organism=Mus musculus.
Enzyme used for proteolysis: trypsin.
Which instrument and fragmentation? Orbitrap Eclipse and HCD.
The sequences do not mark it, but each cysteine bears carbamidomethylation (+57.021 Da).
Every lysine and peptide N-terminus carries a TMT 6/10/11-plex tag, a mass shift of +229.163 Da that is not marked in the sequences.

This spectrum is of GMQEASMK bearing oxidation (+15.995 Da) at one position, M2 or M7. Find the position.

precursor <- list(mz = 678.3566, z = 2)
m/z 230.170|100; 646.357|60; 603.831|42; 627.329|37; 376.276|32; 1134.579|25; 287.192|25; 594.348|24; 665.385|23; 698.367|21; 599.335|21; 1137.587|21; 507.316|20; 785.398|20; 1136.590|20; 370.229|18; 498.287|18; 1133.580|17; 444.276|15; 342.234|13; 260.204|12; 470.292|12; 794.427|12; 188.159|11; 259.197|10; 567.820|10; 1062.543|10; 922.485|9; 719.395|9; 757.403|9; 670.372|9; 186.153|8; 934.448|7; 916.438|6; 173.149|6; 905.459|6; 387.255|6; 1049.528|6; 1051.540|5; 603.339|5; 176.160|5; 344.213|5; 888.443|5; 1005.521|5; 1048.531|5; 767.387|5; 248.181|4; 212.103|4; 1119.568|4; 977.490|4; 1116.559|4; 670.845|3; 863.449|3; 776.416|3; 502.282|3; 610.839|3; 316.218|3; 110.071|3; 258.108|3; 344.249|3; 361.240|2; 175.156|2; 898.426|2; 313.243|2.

Localized to M2: GM(+15.99)QEASMK. Agreement with y_2 at 507.316, y_3 at 594.348 and y_4 at 665.385 is found for M2 but not for M7.

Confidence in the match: very high, 99%
Fragment matches: 230.170: tag ion; 259.197: a_1; 287.192: b_1; 370.229: b_2-CH4SO; 376.276: y_1; 498.287: b_3-CH4SO; 507.316: y_2; 594.348: y_3; 627.329: b_4-CH4SO; 646.357: prec-CH4SO^2; 665.385: y_4; 698.367: b_5-CH4SO; 776.416: y_5-H2O; 785.398: b_6-CH4SO; 794.427: y_5; 905.459: y_6-NH3; 916.438: b_7-CH4SO; 922.485: y_6; 1005.521: y_7-CH4SO